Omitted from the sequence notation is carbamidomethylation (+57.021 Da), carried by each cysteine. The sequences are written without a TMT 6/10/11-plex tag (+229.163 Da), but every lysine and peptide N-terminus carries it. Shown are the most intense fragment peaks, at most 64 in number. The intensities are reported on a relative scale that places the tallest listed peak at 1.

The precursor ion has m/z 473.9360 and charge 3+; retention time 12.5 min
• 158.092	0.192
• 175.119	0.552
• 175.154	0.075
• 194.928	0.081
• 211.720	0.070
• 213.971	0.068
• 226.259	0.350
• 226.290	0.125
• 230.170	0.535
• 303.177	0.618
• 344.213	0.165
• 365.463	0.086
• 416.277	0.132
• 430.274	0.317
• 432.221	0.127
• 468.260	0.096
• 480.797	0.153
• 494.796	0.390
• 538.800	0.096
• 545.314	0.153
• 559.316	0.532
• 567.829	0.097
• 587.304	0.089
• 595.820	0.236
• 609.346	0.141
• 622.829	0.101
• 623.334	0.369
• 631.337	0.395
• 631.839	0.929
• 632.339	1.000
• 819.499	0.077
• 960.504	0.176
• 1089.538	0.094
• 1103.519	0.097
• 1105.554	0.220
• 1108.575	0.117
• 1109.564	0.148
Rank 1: NTGKEEQR - 0.99
Modifications: only the fixed ones
Calculated mass: 1418.7883 Da
Share of listed intensity explained: 39%
Cleavages seen: 5 of 7
Species: Homo sapiens
Ions assigned:
175.119  y1
303.177  y2
432.221  y3
538.800  y7^2
344.213  b1
430.274  b4^2
494.796  b5^2
559.316  b6^2
158.092  y1-NH3
468.260  p-NH3^3
230.170  cleaved tag

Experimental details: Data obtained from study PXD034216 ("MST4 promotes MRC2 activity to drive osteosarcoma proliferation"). Species of origin: Homo sapiens. Recorded for this sample: strain: SaOS-2; material: osteosarcoma cells; tmt mix: MST4 overexpression and empty vector control, three replicates each. The sample was digested using trypsin. The mass spectrometer used was Orbitrap Fusion, with HCD as the fragmentation method.